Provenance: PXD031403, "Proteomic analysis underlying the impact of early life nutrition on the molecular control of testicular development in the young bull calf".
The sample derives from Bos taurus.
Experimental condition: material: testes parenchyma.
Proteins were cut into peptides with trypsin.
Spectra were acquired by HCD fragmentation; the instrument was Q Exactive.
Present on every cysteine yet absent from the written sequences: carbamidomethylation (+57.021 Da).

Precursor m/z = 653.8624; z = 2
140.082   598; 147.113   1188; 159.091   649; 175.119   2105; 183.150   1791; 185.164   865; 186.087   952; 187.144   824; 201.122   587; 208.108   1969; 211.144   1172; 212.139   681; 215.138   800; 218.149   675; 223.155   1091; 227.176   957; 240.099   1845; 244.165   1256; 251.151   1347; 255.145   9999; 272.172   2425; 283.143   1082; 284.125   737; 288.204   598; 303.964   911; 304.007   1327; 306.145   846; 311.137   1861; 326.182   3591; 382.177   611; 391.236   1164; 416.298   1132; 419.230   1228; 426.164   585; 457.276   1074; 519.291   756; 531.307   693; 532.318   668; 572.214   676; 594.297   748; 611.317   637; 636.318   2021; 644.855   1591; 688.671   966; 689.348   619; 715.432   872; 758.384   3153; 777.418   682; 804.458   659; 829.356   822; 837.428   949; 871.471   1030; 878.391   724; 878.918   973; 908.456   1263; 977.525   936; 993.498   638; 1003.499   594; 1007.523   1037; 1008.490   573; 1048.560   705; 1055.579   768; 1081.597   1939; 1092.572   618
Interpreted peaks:
ion	m/z
y1 +K	147.113
y2 +P	244.165
y4 +VN	457.276
y6 +WD	758.384
y7 +I	871.471
y9 +PL	1081.597
b2-H2O	208.108
b3-NH3	306.145
b4-NH3	419.230
b5-NH3	532.318
p-H2O 2+	644.855
immonium W	159.091
Top hit: QPPLIWDVNPK [secure, 99%]
PTMs: none; Chemical formula: C62H95N15O16; Theoretical neutral mass: 1305.7081 Da; Share of listed intensity explained: 21%; Bonds covered: 6 of 10; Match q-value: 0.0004; Protein: CMP-N-acetylneuraminate-beta-galactosamide-alpha-2,3-sialyltransferase 4 (ST3GAL4, A0AAA9TT54); Organism: Bos taurus